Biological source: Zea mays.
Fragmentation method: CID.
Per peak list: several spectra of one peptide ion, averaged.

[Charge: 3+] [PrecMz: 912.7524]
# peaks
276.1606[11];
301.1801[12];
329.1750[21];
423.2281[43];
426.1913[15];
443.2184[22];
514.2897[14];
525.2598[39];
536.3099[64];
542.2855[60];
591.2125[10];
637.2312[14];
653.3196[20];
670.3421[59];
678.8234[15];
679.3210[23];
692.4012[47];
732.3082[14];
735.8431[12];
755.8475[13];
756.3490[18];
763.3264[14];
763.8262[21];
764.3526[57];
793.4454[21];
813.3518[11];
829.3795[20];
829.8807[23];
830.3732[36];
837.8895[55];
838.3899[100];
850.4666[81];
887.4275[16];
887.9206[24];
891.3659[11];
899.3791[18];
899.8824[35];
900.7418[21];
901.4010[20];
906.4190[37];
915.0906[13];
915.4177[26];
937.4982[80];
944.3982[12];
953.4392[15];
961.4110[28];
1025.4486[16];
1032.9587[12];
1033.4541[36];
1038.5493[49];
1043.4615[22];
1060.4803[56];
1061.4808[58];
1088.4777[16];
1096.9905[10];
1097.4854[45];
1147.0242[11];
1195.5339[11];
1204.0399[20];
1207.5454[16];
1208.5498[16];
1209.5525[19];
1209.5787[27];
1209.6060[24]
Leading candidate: GTAVNVQC(+57.02)MVFGN(+0.98)M(+15.99)GN(+0.98)TSGTGVLFTR [95%]; or GTAVNVQ(+0.98)C(+57.02)MVFGN(+0.98)M(+15.99)GNTSGTGVLFTR [5%]
Molecular formula: C114H182N32O40S3; Monoisotopic mass: 2735.2353 Da; Backbone bonds with an ion: 17 of 25
Assigned peaks, assuming the first: 276.1606 = y2; 301.1801 = a4; 329.1750 = b4; 423.2281 = y3; 426.1913 = b5-NH3; 443.2184 = b5; 514.2897 = a6; 525.2598 = b6-NH3; 536.3099 = y4; 542.2855 = b6; 653.3196 = b7-NH3; 670.3421 = b7; 679.3210 = y13++; 692.4012 = y6; 793.4454 = y7; 813.3518 = b8-NH3; 830.3732 = b8; 850.4666 = y8; 937.4982 = y9; 961.4110 = b9; 1038.5493 = y10; 1043.4615 = b10-NH3; 1060.4803 = b10; 1061.4808 = b10 iso1; 1207.5454 = b11; 1208.5498 = b11 iso1; 1209.5525 = b11 iso2